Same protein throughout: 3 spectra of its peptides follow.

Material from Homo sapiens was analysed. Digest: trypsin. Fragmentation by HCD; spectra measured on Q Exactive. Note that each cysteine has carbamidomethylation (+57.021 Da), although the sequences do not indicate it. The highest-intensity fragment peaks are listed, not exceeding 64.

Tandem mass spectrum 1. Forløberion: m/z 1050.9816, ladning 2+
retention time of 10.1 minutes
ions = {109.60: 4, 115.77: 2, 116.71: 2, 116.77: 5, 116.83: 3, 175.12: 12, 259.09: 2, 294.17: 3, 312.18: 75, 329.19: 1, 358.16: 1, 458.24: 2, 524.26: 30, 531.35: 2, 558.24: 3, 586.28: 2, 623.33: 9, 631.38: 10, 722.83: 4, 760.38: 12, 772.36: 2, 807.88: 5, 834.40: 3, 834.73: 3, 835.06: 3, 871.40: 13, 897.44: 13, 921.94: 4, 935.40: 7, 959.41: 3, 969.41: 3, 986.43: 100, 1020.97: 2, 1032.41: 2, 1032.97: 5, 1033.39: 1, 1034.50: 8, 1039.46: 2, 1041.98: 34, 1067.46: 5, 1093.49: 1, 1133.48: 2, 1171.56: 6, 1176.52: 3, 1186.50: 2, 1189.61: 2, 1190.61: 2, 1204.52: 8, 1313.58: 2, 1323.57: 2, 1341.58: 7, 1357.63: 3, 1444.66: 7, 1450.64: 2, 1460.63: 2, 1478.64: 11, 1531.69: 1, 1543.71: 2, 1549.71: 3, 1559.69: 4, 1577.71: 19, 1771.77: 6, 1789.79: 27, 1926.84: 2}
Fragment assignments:
  175.12 y1
  312.18 y2
  524.26 y4
  623.33 y5
  760.38 y6
  897.44 y7
  1034.50 y8
  1171.56 y9
  586.28 y9++
  1357.63 y11
  1444.66 y12
  722.83 y12++
  1543.71 y13
  772.36 y13++
  807.88 y14++
  921.94 y16++
  259.09 b2
  358.16 b3
  558.24 b5
  1067.46 b10
  1204.52 b11
  1341.58 b12
  1478.64 b13
  1577.71 b14
  1789.79 b16
  1926.84 b17
  294.17 y2-H2O
  1186.50 b11-H2O
  1323.57 b12-H2O
  1460.63 b13-H2O
  1559.69 b14-H2O
  1771.77 b16-H2O
  1039.46 a10
  1176.52 a11
  1313.58 a12
  1450.64 a13
  1549.71 a14
  1041.98 precursor-H2O++
Likeliest peptide: EEVEAVSGEHHHHVPDHR (99%)

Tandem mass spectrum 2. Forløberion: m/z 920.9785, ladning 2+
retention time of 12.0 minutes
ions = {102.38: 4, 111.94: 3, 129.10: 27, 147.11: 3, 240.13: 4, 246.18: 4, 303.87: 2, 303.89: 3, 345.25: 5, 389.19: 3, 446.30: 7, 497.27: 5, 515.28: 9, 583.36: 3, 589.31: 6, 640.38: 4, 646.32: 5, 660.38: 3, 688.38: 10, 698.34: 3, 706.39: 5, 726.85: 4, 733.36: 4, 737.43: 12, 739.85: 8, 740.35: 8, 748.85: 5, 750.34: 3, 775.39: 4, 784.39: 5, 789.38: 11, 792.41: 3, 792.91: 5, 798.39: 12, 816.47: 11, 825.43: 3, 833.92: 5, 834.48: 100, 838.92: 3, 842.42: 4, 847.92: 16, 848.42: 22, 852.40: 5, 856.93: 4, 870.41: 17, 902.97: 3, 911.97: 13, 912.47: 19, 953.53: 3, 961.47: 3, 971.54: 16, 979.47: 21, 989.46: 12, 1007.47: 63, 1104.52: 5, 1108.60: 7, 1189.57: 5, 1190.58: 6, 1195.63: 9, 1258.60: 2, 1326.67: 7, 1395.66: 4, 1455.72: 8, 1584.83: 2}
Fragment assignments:
  147.11 y1
  246.18 y2
  345.25 y3
  446.30 y4
  583.36 y5
  640.38 y6
  737.43 y7
  834.48 y8
  971.54 y9
  1108.60 y10
  1195.63 y11
  1326.67 y12
  1455.72 y13
  792.41 y14++
  515.28 b5
  646.32 b6
  733.36 b7
  870.41 b8
  1007.47 b9
  1104.52 b10
  1258.60 b12
  1395.66 b13
  698.34 b13++
  748.85 b14++
  798.39 b15++
  847.92 b16++
  129.10 y1-H2O
  816.47 y8-H2O
  953.53 y9-H2O
  589.31 y11-H2O++
  240.13 b3-H2O
  497.27 b5-H2O
  852.40 b8-H2O
  989.46 b9-H2O
  739.85 b14-H2O++
  789.38 b15-H2O++
  838.92 b16-H2O++
  842.42 a8
  979.47 a9
  911.97 precursor-H2O++
  912.47 precursor-NH3++
  389.19 int HPPG
  740.35 b14-H2O++ isotope
  792.91 y14++ isotope
  848.42 b16++ isotope
Likeliest peptide: GSIKEMSHHPPGHTVVK (99%)

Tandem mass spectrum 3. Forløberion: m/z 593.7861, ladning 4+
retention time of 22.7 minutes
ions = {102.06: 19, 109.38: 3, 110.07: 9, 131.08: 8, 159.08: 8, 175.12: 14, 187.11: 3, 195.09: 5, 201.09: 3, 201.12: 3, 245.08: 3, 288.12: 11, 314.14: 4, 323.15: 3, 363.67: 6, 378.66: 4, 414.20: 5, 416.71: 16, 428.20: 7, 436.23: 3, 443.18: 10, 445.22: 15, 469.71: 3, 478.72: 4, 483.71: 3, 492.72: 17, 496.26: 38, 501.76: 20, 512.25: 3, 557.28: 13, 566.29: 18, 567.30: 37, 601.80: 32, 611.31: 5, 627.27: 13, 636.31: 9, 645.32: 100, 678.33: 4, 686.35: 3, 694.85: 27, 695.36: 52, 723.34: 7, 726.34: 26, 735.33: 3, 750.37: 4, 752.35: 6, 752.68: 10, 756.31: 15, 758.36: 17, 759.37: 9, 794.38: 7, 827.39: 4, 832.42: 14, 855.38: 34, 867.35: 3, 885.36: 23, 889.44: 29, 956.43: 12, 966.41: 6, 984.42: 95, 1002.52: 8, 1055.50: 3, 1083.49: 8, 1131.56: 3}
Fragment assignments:
  175.12 y1
  496.26 y4
  567.30 y5
  695.36 y6
  832.42 y7
  416.71 y7++
  889.44 y8
  445.22 y8++
  1002.52 y9
  501.76 y9++
  1131.56 y10
  566.29 y10++
  601.80 y11++
  645.32 y12++
  694.85 y13++
  759.37 y14++
  758.36 y20+++
  611.31 b5
  726.34 b6
  363.67 b6++
  855.38 b7
  428.20 b7++
  984.42 b8
  492.72 b8++
  1083.49 b9
  678.33 y6-NH3
  557.28 y10-H2O++
  636.31 y12-H2O++
  686.35 y13-NH3++
  750.37 y14-H2O++
  966.41 b8-H2O
  483.71 b8-H2O++
  827.39 a7
  956.43 a8
  1055.50 a9
  131.08 int SA-CO
  159.08 int SA
  187.11 int VS
  195.09 int GH
  201.09 int AE
  245.08 int ED
  288.12 int SAE
  323.15 int GHQ
  436.23 int LGHQ
  512.25 int PREE
  627.27 int PREED
  756.31 int PREEDE
  102.06 imm(E)
  110.07 imm(H)
Likeliest peptide: VPREEDEEVSAELGHQAPSHR (99%)

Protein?
Sarcoplasmic reticulum histidine-rich calcium-binding protein (HRC, P23327).

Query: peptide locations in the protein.
EEVEAVSGEHHHHVPDHR (327-344), VPREEDEEVSAELGHQAPSHR (422-442), GSIKEMSHHPPGHTVVK (456-472).

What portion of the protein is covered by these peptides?
8% of the sequence (56 out of 699 residues).